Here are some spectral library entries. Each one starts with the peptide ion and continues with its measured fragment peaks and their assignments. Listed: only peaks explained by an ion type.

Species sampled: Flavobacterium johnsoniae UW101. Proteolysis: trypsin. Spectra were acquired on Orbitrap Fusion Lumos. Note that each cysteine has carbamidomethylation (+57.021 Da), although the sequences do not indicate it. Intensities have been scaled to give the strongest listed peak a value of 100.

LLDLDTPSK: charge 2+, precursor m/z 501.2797
129.102	15	y1-H2O
130.086	4	y1-NH3
147.113	9	y1
185.092	3	PS internal
199.180	89	a2
201.123	6	LD-CO internal
216.134	3	y2-H2O
217.082	2	DT internal
227.175	19	b2
229.118	9	LD internal
234.145	7	y2
286.140	4	TPS internal
313.187	6	y3-H2O
331.198	67	y3
342.202	10	b3
344.146	4	DLD internal
414.235	2	y4-H2O
432.245	25	y4
445.192	6	DLDT internal
529.260	3	y5-H2O
547.271	14	y5
660.356	19	y6
757.372	9	y7-H2O
775.382	100	y7
870.460	3	y8-H2O
888.466	29	y8
Certainty: very strong

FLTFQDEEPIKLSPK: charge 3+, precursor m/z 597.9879
147.112	6	y1
183.149	6	PI-CO internal
187.144	4	LT-CO internal
211.144	3	PI internal
215.139	4	LT internal
221.128	55	TF-CO internal
226.154	7	y2-H2O
231.112	3	TF-H2O internal
233.164	100	a2
244.092	6	QD internal
244.165	31	y2
245.076	4	DE internal
249.123	11	TF internal
261.159	34	b2
276.134	11	FQ internal
331.197	18	y3
339.238	7	PIK internal
344.196	8	b3-H2O
362.207	6	b3
377.181	4	TFQ internal
391.161	4	FQD internal
391.760	12	y7²⁺
426.269	4	y4-H2O
444.281	8	y4
447.275	3	y8-H2O²⁺
492.204	3	TFQD internal
520.802	3	y9²⁺
539.354	10	PIKLS internal
572.375	15	y5
578.315	9	y10²⁺
633.339	19	y11-H2O²⁺
633.834	34	y11-NH3²⁺
642.344	14	y11²⁺
715.878	20	y12²⁺
757.398	5	y13-H2O²⁺
766.401	28	y13²⁺
782.510	60	y7
822.947	3	y14²⁺
823.445	4	y14²⁺+i
893.541	4	y8-H2O
911.552	14	y8
1022.592	4	y9-H2O
1040.593	14	y9
1155.618	44	y10
1265.664	4	y11-H2O
1266.651	16	y11-NH3
1283.677	14	y11
Certainty: very strong